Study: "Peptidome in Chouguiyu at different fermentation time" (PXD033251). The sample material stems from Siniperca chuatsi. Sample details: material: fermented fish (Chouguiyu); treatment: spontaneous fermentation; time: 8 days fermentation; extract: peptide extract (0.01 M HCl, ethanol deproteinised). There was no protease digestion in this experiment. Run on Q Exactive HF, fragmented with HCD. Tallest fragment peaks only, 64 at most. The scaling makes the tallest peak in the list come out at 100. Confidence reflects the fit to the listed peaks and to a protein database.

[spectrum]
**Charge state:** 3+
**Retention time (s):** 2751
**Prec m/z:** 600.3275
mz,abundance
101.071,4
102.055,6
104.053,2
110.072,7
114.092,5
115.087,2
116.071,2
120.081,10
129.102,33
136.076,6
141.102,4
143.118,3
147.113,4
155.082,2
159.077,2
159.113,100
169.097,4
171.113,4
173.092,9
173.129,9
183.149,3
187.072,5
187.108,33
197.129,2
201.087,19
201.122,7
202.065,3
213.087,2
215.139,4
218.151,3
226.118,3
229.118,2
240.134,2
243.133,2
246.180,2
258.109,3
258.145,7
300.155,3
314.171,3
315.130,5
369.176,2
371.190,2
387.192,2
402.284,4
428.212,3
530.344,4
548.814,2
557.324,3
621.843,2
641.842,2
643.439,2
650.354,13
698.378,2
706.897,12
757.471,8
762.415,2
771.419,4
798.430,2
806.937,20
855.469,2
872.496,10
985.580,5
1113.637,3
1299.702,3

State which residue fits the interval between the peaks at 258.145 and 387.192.
Difference 129.047, in line with glutamate (E) (residue mass 129.043).

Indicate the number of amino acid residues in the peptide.
It has 16 residues.

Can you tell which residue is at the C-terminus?
The residue is lysine (K).

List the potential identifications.
SVAELGEQIDNLQRVK
Match probability: 99%

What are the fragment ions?
- 101.07: imm. Q
- 102.06: imm. E
- 129.10: y1-H2O+
- 143.12: internal VA-CO
- 147.11: y1+
- 159.08: internal GE-CO
- 159.11: a2+
- 169.10: b2-H2O+
- 171.11: internal VA
- 173.09: internal AE-CO
- 187.07: internal GE
- 187.11: b2+
- 201.09: internal AE
- 201.12: internal ID-CO
- 215.14: internal EL-CO
- 229.12: internal ID
- 240.13: b3-H2O+
- 243.13: internal EL
- 246.18: y2+
- 258.11: internal EQ
- 258.15: b3+
- 300.16: internal VAE
- 314.17: internal AEL
- 315.13: internal GEQ
- 369.18: b4-H2O+
- 387.19: b4+
- 402.28: y3+
- 428.21: internal LGEQ
- 530.34: y4+
- 548.81: y9-NH3++
- 557.32: y9++
- 621.84: y10++
- 641.84: y11-NH3++
- 650.35: y11++
- 698.38: y12-NH3++
- 706.90: y12++
- 757.47: y6+
- 762.42: y13-H2O++
- 771.42: y13++
- 798.43: y14-NH3++
- 806.94: y14++
- 855.47: y7-NH3+
- 872.50: y7+
- 985.58: y8+
- 1113.64: y9+
- 1299.70: y11+

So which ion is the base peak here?
m/z: 159.113 | Ion: a2+ | Description: the first 2 residues (SV), charge 1+, minus CO